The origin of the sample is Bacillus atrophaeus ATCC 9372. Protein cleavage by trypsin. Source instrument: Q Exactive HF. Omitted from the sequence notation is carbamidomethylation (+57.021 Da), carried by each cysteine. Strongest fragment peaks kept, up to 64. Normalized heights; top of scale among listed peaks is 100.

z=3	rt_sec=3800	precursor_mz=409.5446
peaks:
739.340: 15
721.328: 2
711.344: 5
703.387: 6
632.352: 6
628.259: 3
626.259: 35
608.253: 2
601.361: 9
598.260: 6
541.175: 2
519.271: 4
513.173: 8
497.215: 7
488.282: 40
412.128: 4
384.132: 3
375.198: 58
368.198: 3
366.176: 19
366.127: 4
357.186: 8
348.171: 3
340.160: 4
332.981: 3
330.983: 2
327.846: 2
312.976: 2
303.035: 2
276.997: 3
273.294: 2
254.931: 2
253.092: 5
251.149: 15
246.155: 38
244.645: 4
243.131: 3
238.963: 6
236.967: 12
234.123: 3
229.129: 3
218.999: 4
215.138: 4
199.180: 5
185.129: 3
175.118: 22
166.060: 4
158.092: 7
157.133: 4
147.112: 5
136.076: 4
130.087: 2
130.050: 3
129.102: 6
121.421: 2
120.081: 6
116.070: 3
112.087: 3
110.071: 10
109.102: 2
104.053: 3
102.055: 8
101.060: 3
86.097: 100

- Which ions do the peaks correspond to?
  86.097 -> immonium L/I, 102.055 -> immonium E, 104.053 -> immonium M, 110.071 -> immonium H, 112.087 -> immonium R-NH3, 158.092 -> y1-NH3, 175.118 -> y1, 215.138 -> int EL-CO, 229.129 -> y2-NH3, 243.131 -> int EL, 244.645 -> y4^2, 246.155 -> y2, 251.149 -> b2, 253.092 -> int HD, 357.186 -> y3-H2O, 366.176 -> b3, 375.198 -> y3, 384.132 -> int HDM, 488.282 -> y4, 497.215 -> b4, 513.173 -> int HDME, 598.260 -> a5, 601.361 -> y5, 608.253 -> b5-H2O, 626.259 -> b5, 711.344 -> a6, 721.328 -> b6-H2O, 739.340 -> b6

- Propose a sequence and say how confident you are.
  IHDMELLEAR
P(correct): 99%

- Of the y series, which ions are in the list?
  y1, y2, y3, y4 and y5.